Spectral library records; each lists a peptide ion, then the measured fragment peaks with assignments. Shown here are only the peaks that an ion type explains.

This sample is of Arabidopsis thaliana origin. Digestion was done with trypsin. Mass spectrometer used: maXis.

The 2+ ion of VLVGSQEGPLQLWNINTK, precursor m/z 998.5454
#1 362.203 [839] y3
#2 584.340 [279] b6
#3 589.331 [806] y5
#4 713.382 [999] b7
#5 770.398 [725] b8
#6 888.492 [260] y7
#7 892.472 [995] y16++
#8 980.545 [340] b10
#9 989.530 [733] parent-H2O++
#10 1221.700 [321] b12
#11 1283.711 [510] y11
#12 1412.768 [535] y12
Probability: 0.99

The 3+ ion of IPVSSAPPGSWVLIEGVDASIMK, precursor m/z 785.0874
#1 243.135 [63] internal IE
#2 278.153 [47] y2
#3 356.216 [49] internal LIE
#4 391.236 [114] y3
#5 478.265 [160] y4
#6 525.244 [46] internal PPGSW
#7 531.779 [193] y10++
#8 537.300 [44] b6-H2O
#9 549.304 [113] y5
#10 555.314 [308] b6
#11 664.333 [168] y6
#12 746.371 [46] y7-NH3
#13 763.399 [264] y7
#14 820.422 [999] y8
#15 875.464 [205] b10-H2O
#16 893.474 [207] b10
#17 931.447 [88] y9-H2O
#18 949.466 [880] y9
#19 1062.550 [445] y10
#20 1079.551 [430] b11
#21 1160.612 [48] b12-H2O
#22 1175.633 [253] y11
#23 1178.621 [373] b12
#24 1291.704 [168] b13
Probability: 0.99